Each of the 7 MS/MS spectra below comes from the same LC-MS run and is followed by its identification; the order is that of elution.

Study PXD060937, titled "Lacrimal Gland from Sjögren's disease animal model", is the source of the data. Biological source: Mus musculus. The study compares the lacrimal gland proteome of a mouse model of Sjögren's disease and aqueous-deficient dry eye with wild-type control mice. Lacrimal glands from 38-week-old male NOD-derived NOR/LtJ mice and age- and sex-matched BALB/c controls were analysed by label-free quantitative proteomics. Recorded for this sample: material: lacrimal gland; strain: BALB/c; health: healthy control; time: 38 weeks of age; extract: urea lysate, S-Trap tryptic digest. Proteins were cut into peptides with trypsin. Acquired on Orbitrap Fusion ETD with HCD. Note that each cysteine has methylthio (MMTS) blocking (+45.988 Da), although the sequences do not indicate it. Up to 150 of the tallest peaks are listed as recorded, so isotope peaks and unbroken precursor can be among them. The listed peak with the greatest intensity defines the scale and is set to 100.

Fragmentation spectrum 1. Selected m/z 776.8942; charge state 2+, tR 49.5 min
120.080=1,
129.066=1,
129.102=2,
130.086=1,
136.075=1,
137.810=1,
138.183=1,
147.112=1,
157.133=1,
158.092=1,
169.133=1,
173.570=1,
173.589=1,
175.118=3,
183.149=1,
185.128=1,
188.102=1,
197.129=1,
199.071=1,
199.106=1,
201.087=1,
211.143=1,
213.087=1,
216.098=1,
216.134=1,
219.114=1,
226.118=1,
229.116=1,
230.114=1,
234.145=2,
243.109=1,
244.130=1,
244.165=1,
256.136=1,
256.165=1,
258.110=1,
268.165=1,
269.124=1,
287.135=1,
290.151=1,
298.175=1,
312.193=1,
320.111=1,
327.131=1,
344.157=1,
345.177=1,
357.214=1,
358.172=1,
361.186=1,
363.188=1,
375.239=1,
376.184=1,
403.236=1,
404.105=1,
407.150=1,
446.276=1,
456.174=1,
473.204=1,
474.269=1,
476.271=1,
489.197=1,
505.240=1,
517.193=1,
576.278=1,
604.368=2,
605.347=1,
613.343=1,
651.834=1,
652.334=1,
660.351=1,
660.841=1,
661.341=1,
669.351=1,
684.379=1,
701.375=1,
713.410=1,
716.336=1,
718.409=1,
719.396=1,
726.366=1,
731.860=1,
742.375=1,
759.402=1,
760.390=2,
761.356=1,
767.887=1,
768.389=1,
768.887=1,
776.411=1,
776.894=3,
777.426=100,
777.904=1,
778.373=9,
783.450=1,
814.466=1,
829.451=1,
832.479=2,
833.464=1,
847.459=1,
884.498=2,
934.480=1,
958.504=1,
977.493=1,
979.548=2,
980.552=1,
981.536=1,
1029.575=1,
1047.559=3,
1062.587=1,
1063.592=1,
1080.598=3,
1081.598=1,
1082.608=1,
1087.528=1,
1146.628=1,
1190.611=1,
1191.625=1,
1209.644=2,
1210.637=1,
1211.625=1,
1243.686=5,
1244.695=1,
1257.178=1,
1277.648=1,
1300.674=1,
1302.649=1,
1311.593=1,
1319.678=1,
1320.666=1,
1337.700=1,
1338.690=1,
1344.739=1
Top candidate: TNQETFLDKIESK
Match probability: 99%
Calculated monoisotopic mass: 1551.7781 Da
Matched intensity: 20%
Protein: Exocrine gland secreted peptide 6 (Esp6, A0A3B2WD20)
Assigned peaks: y1 = 147.112; y2 = 234.145; y3 = 363.188; y4 = 476.271; y5 = 604.368; y6 = 719.396; y7 = 832.479; y8 = 979.548; y9 = 1080.598; y10 = 1209.644; y11 = 1337.700; y11^2+ = 669.351; y12^2+ = 726.366; b2 = 216.098; b3 = 344.157; b4 = 473.204; b10 = 1190.611; y1-H2O = 129.102; y1-NH3 = 130.086; y2-H2O = 216.134; y3-H2O = 345.177; y6-H2O = 701.375; y7-H2O = 814.466; y9-H2O = 1062.587; y10-H2O = 1191.625; y11-H2O = 1319.678; y11-NH3 = 1320.666; y11-H2O^2+ = 660.351; y11-NH3^2+ = 660.841; b2-NH3 = 199.071; b3-NH3 = 327.131; b4-NH3 = 456.174; a2 = 188.102; parent-H2O^2+ = 767.887; parent-NH3^2+ = 768.389; parent^2+ = 776.894; internal-LDK = 357.214; internal-FLD = 376.184; immonium F = 120.080; y11-NH3^2+ isotope = 661.341; parent-NH3^2+ isotope = 768.887; y8 isotope = 980.552; y9-H2O isotope = 1063.592; y9 isotope = 1081.598; y9 2nd isotope = 1082.608

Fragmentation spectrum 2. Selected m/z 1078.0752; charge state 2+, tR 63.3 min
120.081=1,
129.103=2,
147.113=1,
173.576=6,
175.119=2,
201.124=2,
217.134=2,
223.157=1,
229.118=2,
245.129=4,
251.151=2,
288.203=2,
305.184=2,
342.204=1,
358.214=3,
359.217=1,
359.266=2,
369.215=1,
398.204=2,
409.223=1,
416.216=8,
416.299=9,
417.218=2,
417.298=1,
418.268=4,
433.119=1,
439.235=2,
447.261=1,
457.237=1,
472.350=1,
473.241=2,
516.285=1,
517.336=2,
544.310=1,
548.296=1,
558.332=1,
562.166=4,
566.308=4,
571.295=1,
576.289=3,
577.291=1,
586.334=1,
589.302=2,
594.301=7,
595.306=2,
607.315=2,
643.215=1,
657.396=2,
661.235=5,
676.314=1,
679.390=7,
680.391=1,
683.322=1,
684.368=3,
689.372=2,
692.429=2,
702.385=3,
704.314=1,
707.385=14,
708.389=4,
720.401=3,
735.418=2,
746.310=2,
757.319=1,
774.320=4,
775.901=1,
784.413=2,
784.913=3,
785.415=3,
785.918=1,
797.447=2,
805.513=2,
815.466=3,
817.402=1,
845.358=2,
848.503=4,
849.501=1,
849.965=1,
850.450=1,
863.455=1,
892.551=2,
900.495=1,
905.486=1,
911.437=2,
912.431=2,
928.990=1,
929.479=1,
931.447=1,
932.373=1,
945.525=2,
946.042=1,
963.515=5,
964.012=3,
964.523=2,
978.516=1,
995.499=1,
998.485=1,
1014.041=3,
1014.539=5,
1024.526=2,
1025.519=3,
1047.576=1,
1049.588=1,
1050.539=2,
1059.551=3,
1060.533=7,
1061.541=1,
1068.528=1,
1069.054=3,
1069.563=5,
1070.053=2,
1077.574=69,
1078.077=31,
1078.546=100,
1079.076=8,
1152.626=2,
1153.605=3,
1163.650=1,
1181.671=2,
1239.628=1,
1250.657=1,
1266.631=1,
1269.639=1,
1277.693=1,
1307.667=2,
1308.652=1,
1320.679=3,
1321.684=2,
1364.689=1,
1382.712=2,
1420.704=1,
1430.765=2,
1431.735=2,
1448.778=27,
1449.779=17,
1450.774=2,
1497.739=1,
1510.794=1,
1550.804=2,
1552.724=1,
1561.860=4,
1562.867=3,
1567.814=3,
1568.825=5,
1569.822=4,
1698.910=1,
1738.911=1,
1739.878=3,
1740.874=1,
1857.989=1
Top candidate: AGAVGTHLPTSSLDIFGDLRK
Match probability: 99%
Calculated monoisotopic mass: 2154.1433 Da
Matched intensity: 37%
Protein: Signal peptidase complex catalytic subunit SEC11C (Sec11c, Q9D8V7)
Assigned peaks: y1 = 147.113; y3 = 416.299; y6 = 735.418; y7 = 848.503; y8 = 963.515; y10 = 1163.650; y13 = 1448.778; y14 = 1561.860; y15 = 1698.910; y15^2+ = 849.965; y16^2+ = 900.495; y17^2+ = 928.990; y19^2+ = 1014.041; b6 = 457.237; b7 = 594.301; b8 = 707.385; b10 = 905.486; b14 = 1307.667; b16 = 1567.814; b16^2+ = 784.413; b18 = 1739.878; y1-H2O = 129.103; y8-H2O = 945.525; y13-H2O = 1430.765; y13-NH3 = 1431.735; b6-H2O = 439.235; b7-H2O = 576.289; b8-H2O = 689.372; a7 = 566.308; a8 = 679.390; parent-NH3^2+ = 1069.563; parent^2+ = 1078.077; internal-LDI = 342.204; internal-GTHL = 409.223; immonium F = 120.081; b7-H2O isotope = 577.291; b7 isotope = 595.306; a8 isotope = 680.391; b8 isotope = 708.389; b16^2+ isotope = 784.913; b16^2+ 2nd isotope = 785.415; b16^2+ 3rd isotope = 785.918; y7 isotope = 849.501; y8 isotope = 964.523; y19^2+ isotope = 1014.539; y13 isotope = 1449.779; y13 2nd isotope = 1450.774; y14 isotope = 1562.867; b16 isotope = 1568.825; b16 2nd isotope = 1569.822; b18 isotope = 1740.874

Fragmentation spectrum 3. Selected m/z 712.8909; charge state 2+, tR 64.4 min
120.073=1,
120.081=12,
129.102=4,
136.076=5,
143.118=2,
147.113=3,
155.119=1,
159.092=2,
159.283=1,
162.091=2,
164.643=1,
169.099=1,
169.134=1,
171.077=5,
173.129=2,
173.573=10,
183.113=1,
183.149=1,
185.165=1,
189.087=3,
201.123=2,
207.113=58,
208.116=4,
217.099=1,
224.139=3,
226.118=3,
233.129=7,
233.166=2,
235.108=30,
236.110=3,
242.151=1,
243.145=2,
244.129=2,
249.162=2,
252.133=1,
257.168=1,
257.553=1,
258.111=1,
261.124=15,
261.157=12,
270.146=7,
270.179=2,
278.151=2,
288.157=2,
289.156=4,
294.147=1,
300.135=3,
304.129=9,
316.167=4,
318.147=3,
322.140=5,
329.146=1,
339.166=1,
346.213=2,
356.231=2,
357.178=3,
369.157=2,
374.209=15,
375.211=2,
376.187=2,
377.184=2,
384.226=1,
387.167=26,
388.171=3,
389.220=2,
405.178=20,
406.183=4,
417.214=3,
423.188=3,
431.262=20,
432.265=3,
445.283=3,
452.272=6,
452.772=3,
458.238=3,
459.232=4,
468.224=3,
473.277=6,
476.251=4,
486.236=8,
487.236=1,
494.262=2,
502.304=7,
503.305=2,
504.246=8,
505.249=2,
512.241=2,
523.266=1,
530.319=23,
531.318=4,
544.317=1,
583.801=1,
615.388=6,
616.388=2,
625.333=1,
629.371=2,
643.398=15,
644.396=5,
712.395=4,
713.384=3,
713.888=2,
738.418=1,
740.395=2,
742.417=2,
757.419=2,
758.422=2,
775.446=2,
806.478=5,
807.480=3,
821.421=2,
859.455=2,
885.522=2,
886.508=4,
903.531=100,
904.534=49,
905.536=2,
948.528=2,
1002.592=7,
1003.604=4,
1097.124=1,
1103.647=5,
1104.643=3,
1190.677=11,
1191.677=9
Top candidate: SFSTVPYIVGINK
Match probability: 99%
Calculated monoisotopic mass: 1423.7711 Da
Matched intensity: 68%
Protein: Carboxylesterase 1D (Ces1d, Q8VCT4)
Assigned peaks: y1 = 147.113; y2 = 261.157; y4 = 431.262; y7 = 806.478; y8 = 903.531; y8^2+ = 452.272; y9 = 1002.592; y10 = 1103.647; y11 = 1190.677; b2 = 235.108; b3 = 322.140; b4 = 423.188; y1-H2O = 129.102; y2-H2O = 243.145; y2-NH3 = 244.129; y3-H2O = 356.231; y8-NH3 = 886.508; b2-H2O = 217.099; b3-H2O = 304.129; b4-H2O = 405.178; b5-H2O = 504.246; a2 = 207.113; a3 = 294.147; internal-ST-H2O = 171.077; internal-TV-CO = 173.129; internal-TV-H2O = 183.113; internal-ST = 189.087; internal-TV = 201.123; internal-PY-CO = 233.129; internal-PY = 261.124; internal-STV-H2O = 270.146; internal-STV = 288.157; internal-PYI = 374.209; internal-VGIN = 384.226; internal-VPYI = 473.277; immonium F = 120.081; immonium Y = 136.076; a2 isotope = 208.116; b2 isotope = 236.110; internal-PYI isotope = 375.211; b4-H2O isotope = 406.183; y4 isotope = 432.265; y8^2+ isotope = 452.772; b5-H2O isotope = 505.249; y7 isotope = 807.480; y8 isotope = 904.534; y8 2nd isotope = 905.536; y9 isotope = 1003.604; y10 isotope = 1104.643; y11 isotope = 1191.677

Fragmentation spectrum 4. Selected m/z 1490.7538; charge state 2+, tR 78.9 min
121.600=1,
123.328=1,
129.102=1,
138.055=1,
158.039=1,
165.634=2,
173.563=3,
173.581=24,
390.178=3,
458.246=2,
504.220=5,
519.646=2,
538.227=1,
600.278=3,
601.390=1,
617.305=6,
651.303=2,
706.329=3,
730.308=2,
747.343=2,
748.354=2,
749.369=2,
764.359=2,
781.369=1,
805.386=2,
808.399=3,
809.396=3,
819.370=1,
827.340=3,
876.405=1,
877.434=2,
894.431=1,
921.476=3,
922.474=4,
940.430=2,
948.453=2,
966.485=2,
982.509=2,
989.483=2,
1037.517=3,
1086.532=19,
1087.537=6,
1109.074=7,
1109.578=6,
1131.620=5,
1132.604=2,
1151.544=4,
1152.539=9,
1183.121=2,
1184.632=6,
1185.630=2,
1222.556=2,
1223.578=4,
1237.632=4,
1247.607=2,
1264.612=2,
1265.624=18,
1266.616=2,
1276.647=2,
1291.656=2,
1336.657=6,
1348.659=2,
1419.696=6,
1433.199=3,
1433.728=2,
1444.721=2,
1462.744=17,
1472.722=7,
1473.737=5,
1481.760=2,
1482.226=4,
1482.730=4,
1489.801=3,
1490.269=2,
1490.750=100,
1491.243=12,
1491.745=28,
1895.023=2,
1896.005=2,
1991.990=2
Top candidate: NFQNIFPPSATLHLSNIPPSVSEDDLK
Match probability: 90%
Calculated monoisotopic mass: 2979.4978 Da
Matched intensity: 53%
Protein: Polypyrimidine tract-binding protein 1 (Ptbp1, P17225)
Assigned peaks: y6 = 706.329; y7 = 805.386; y9 = 989.483; y10 = 1086.532; y21^2+ = 1109.074; y26^2+ = 1433.728; b3 = 390.178; b4 = 504.220; b5 = 617.305; b6 = 764.359; y1-H2O = 129.102; b5-NH3 = 600.278; b6-NH3 = 747.343; b23-NH3^2+ = 1237.632; parent-H2O^2+ = 1481.760; parent-NH3^2+ = 1482.226; parent^2+ = 1490.750; y10 isotope = 1087.537; y21^2+ isotope = 1109.578; parent-NH3^2+ isotope = 1482.730; parent^2+ isotope = 1491.243; parent^2+ 2nd isotope = 1491.745

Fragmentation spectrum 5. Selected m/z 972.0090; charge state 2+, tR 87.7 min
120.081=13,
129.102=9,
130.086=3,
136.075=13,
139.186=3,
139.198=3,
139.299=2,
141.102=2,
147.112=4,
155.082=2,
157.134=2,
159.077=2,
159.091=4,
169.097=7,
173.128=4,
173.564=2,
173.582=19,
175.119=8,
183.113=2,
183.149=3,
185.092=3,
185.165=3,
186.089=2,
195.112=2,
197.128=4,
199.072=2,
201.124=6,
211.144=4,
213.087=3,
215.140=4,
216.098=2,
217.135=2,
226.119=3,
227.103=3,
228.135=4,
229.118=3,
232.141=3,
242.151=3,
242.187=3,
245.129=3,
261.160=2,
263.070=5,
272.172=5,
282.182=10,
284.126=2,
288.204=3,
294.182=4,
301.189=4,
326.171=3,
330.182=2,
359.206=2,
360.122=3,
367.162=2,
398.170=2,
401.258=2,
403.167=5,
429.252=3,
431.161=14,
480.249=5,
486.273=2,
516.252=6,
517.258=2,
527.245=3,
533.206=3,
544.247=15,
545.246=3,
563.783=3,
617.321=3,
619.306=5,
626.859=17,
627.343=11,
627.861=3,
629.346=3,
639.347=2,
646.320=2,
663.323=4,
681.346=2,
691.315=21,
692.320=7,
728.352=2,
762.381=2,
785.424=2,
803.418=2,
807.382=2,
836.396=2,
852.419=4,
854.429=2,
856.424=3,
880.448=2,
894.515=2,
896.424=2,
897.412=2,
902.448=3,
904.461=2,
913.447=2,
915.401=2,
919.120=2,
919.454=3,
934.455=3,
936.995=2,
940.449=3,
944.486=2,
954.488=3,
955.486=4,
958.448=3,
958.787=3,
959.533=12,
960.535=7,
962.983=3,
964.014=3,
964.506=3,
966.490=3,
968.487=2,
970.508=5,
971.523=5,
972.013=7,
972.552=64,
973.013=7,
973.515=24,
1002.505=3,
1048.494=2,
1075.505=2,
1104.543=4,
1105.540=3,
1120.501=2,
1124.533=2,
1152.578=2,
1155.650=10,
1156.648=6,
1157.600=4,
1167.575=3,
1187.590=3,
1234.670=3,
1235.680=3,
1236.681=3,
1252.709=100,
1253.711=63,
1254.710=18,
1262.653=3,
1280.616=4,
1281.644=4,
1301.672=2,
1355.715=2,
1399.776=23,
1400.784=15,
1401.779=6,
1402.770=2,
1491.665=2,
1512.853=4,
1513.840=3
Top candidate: M[Oxidation]DPALFPPVPLFSGVPSR
Match probability: 98%
Calculated monoisotopic mass: 1942.0023 Da
Matched intensity: 53%
Protein: Mannosyl-oligosaccharide glucosidase (Mogs, Q80UM7)
Assigned peaks: y1 = 175.119; y3 = 359.206; y9 = 959.533; y11 = 1155.650; y12 = 1252.709; y12^2+ = 626.859; y13 = 1399.776; y14 = 1512.853; b2 = 263.070; b3 = 360.122; b4 = 431.161; b5 = 544.247; b6 = 691.315; y2-NH3 = 245.129; y12-NH3 = 1235.680; b2-CH4SO = 199.072; b4-CH4SO = 367.162; b5-CH4SO = 480.249; b9-H2O = 966.490; a4 = 403.167; a5 = 516.252; a6 = 663.323; parent^2+ = 972.013; internal-PA-CO = 141.102; internal-PA = 169.097; internal-PL-CO = 183.149; internal-PS = 185.092; internal-PP = 195.112; internal-PV = 197.128; internal-PL = 211.144; internal-DP = 213.087; internal-LF = 261.160; internal-PAL = 282.182; internal-DPA = 284.126; internal-PPV = 294.182; internal-PALF = 429.252; immonium F = 120.081; a5 isotope = 517.258; b5 isotope = 545.246; b6 isotope = 692.320; y9 isotope = 960.535; y11 isotope = 1156.648; y12-NH3 isotope = 1236.681; y12 isotope = 1253.711; y12 2nd isotope = 1254.710; y13 isotope = 1400.784; y13 2nd isotope = 1401.779; y13 3rd isotope = 1402.770

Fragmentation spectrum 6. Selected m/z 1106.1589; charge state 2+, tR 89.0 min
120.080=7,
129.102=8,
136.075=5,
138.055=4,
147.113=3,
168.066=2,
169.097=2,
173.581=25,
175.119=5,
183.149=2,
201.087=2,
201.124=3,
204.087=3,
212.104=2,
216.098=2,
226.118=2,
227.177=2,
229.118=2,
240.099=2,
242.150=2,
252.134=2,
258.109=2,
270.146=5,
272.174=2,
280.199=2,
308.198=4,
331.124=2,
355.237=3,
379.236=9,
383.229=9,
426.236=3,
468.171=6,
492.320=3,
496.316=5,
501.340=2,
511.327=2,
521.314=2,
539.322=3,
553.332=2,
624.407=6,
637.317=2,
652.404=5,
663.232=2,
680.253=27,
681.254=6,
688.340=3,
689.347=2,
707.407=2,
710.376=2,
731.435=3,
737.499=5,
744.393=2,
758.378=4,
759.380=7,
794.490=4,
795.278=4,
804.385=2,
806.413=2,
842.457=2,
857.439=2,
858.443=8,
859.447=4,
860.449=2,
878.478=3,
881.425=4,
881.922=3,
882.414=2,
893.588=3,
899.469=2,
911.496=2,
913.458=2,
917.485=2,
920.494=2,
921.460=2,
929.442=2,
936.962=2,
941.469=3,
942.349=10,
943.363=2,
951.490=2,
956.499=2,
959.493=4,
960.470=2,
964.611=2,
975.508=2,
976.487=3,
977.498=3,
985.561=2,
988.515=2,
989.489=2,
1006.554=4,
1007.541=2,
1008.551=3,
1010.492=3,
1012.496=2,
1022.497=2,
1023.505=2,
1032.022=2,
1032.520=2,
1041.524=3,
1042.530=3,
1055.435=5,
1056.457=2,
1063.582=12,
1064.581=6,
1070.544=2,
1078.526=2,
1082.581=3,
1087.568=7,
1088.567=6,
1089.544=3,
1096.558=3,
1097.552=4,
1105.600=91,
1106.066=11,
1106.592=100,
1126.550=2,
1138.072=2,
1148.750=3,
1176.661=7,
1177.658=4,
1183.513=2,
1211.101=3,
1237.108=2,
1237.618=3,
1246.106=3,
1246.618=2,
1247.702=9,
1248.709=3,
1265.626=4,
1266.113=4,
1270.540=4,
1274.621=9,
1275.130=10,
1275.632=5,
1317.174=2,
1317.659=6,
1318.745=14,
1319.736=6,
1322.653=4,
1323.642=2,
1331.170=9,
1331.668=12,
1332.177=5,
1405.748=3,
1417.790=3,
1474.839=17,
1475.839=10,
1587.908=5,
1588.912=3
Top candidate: IKPTALIGVAAIGGAFTEQILK
Match probability: 99%
Calculated monoisotopic mass: 2210.3038 Da
Matched intensity: 22%
Protein: NADP-dependent malic enzyme (Me1, P06801)
Assigned peaks: y1 = 147.113; y4 = 501.340; y6 = 731.435; y9 = 1006.554; y10 = 1063.582; y11 = 1176.661; y12 = 1247.702; y13 = 1318.745; y14 = 1417.790; y15 = 1474.839; y16 = 1587.908; y20^2+ = 985.561; b5 = 511.327; b6 = 624.407; b7 = 737.499; b9 = 893.588; b10 = 964.611; b12 = 1148.750; y1-H2O = 129.102; b19-NH3^2+ = 911.496; internal-VAA = 242.150; internal-PTA-H2O = 252.134; internal-PTA = 270.146; internal-QIL = 355.237; internal-PTAL = 383.229; internal-PTALI = 496.316; internal-PTALIG = 553.332; immonium F = 120.080; y10 isotope = 1064.581; y11 isotope = 1177.658; y12 isotope = 1248.709; y15 isotope = 1475.839; y16 isotope = 1588.912

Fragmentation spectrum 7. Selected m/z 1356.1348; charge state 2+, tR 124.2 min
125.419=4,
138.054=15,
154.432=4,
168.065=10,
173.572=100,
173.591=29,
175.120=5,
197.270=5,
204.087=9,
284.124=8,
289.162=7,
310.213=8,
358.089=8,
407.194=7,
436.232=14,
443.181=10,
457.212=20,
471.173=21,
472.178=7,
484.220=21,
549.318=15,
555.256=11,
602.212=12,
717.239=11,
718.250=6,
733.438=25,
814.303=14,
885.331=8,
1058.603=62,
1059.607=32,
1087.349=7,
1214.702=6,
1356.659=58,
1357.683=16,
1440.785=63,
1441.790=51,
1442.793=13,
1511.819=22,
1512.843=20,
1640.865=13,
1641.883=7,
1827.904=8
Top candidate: [Gln->pyro-Glu]-QCPIMDPAWEAPEGVPIDAIIFGGR
Match probability: 99%
Calculated monoisotopic mass: 2710.2594 Da
Matched intensity: 62%
Protein: Phosphoenolpyruvate carboxykinase [GTP], mitochondrial (Pck2, Q8BH04)
Assigned peaks: y1 = 175.120; y3 = 289.162; y4 = 436.232; y5 = 549.318; y7 = 733.438; y10 = 1058.603; y12 = 1214.702; y14 = 1440.785; y15 = 1511.819; y16 = 1640.865; b3 = 358.089; b4 = 471.173; b5 = 602.212; b6 = 717.239; b7 = 814.303; b8 = 885.331; a4 = 443.181; internal-DPA = 284.124; internal-VPI = 310.213; internal-PIMD = 457.212; internal-PAWE = 484.220; internal-PAWEA = 555.256; b4 isotope = 472.178; y10 isotope = 1059.607; y14 isotope = 1441.790; y14 2nd isotope = 1442.793